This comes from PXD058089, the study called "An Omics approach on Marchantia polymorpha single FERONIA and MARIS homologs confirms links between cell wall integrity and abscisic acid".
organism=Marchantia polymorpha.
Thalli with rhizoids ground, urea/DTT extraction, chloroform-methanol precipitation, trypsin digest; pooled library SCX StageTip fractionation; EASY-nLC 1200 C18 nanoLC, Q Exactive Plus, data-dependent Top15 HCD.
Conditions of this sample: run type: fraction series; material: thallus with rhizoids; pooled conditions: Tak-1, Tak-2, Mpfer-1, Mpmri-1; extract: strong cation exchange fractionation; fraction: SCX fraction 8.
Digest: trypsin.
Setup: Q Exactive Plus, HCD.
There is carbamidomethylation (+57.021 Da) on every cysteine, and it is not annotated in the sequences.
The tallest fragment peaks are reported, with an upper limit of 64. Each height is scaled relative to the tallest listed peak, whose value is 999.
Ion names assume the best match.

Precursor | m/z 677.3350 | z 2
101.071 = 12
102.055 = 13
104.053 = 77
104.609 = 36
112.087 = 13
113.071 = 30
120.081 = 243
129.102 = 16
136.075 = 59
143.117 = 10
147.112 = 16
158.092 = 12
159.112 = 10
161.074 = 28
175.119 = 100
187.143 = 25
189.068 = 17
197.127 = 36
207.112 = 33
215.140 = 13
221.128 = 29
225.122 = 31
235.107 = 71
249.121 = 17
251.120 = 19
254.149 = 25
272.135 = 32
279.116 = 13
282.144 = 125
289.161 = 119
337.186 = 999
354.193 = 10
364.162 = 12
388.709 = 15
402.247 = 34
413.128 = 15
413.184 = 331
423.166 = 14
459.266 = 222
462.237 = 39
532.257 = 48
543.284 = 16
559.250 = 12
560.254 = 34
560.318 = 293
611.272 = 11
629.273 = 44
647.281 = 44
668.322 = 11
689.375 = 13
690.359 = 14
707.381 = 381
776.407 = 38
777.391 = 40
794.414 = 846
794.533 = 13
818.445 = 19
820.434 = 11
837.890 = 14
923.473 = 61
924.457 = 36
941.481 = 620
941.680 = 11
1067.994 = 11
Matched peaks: 101.071 Q immonium, 104.053 M immonium, 112.087 R-NH3 immonium, 120.081 F immonium, 158.092 y1-NH3, 161.074 int GM-CO, 175.119 y1, 189.068 int GM, 197.127 a2, 207.112 b2-H2O, 221.128 int FT-CO, 225.122 b2, 235.107 int FS, 249.121 int FT, 251.120 int MF-CO, 254.149 a3, 272.135 y2-NH3, 279.116 int MF, 282.144 b3, 289.161 y2, 354.193 y6(2+), 388.709 y7-H2O(2+), 402.247 y3, 413.184 b4, 423.166 int GMFS, 459.266 y4, 462.237 y8-H2O(2+), 532.257 a5, 543.284 y5-NH3, 560.254 b5, 560.318 y5, 629.273 b6-H2O, 647.281 b6, 668.322 precursor-H2O(2+), 689.375 y6-H2O, 690.359 y6-NH3, 707.381 y6, 776.407 y7-H2O, 777.391 y7-NH3, 794.414 y7, 923.473 y8-H2O, 924.457 y8-NH3, 941.481 y8
Proposed peptide: [Gln->pyro-Glu]-QIGMFSFTGLNR (confidence 99%)
PTMs: cyclisation to pyroglutamate on the N-terminus; Chemical formula: C61H92N16O17S; Calculated mass: 1352.6547 Da; Error: +0.5 ppm; Share of listed intensity explained: 76%; Cleavages seen: 10 of 11; Neutral mass: 1352.655 Da